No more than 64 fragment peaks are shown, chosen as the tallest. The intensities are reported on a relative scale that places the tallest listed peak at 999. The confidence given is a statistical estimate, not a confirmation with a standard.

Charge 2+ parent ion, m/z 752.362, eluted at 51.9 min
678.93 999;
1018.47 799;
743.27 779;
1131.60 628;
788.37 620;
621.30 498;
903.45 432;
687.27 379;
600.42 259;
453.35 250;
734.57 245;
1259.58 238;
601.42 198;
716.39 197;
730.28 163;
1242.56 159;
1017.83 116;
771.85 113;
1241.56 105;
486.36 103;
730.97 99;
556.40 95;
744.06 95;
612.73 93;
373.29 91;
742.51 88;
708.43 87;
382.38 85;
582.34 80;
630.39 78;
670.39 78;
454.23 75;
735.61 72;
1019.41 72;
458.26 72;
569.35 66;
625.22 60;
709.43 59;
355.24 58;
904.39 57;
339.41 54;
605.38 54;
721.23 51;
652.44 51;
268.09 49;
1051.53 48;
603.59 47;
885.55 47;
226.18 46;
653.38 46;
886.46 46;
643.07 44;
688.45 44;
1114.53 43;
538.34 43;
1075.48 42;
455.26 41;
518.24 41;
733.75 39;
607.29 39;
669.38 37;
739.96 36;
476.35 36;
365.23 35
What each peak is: 268.09 y2 +SR(+6.02) | 382.38 y3 +N | 453.35 y4 +A | 600.42 y5 +F | 687.27 y6 +S | 788.37 y7 +T | 903.45 y8 +D | 1018.47 y9 +D | 1131.60 y10 +L | 1259.58 y11 +Q | 630.39 y11++ | 678.93 y12++ +P | 373.29 b3 +FPQ | 486.36 b4 +L | 716.39 b6 +DD | 1051.53 b9 +TSF | 365.23 y3-NH3 | 582.34 y5-H2O | 669.38 y6-H2O | 670.39 y6-NH3 | 885.55 y8-H2O | 1114.53 y10-NH3 | 1241.56 y11-H2O | 1242.56 y11-NH3 | 355.24 b3-H2O | 458.26 a4 | 743.27 precursor-H2O++ | 454.23 y4 13C | 1019.41 y9 13C
First choice: FPQLDDTSFANSR(+6.02) - 0.99
Bonds covered: 11 of 12; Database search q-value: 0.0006; Protein match: Fatty acid synthase (Fasn, P19096); Residues: 1705-1717; Residues the ladder does not order: S12-R13

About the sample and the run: This sample is of Mus musculus origin. Sample conditions: strain: TtT/GF; material: cultured cells; silac mix: vehicle (light) and SB431542 TGFβ receptor I inhibitor (heavy); fraction: fraction 2. The peptides come from proteins digested with trypsin. Mass spectrometer: LTQ Orbitrap. Low-resolution MS/MS; allow 0.5 m/z on fragment masses.